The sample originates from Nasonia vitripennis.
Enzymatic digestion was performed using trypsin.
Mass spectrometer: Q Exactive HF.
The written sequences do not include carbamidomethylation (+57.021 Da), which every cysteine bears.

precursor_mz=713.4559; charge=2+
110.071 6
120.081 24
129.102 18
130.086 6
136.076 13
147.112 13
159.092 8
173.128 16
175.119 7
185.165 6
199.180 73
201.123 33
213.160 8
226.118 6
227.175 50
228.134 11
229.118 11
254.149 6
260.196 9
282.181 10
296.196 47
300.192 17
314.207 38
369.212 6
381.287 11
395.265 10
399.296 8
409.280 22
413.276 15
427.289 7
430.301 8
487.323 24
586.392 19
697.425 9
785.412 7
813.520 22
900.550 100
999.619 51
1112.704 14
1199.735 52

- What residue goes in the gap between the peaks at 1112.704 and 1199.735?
  gap=87.031; residue=serine (S); residue mass=87.032

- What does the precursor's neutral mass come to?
  First m/z − 1.00728, then × 2: 1424.897 Da.

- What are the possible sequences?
  LLSLVSVQVGGIIK
How sure: very high

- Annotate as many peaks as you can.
  y1-18 = 129.102 | y1-17 = 130.086 | y1 = 147.112 | int. LS-28 = 173.128 | int. LV-28 = 185.165 | a2 = 199.180 | int. LS = 201.123 | int. LV = 213.160 | b2 = 227.175 | int. VQ = 228.134 | y2 = 260.196 | int. SLV-18 = 282.181 | b3-18 = 296.196 | int. SLV = 300.192 | b3 = 314.207 | a4 = 399.296 | b4-18 = 409.280 | y4-17 = 413.276 | b4 = 427.289 | y4 = 430.301 | y5 = 487.323 | y6 = 586.392 | y7-17 = 697.425 | y8 = 813.520 | y9 = 900.550 | y10 = 999.619 | y11 = 1112.704 | y12 = 1199.735

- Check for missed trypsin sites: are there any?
  Zero missed sites.

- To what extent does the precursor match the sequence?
  Theoretical m/z 713.4556; mass error +0.4 ppm.

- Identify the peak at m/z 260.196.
  The peak at m/z 260.196 is assigned to y2, which represents the last 2 residues (IK), charge 1+.

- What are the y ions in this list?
  y1, y2, y4, y5, y6, y8, y9, y10, y11 and y12.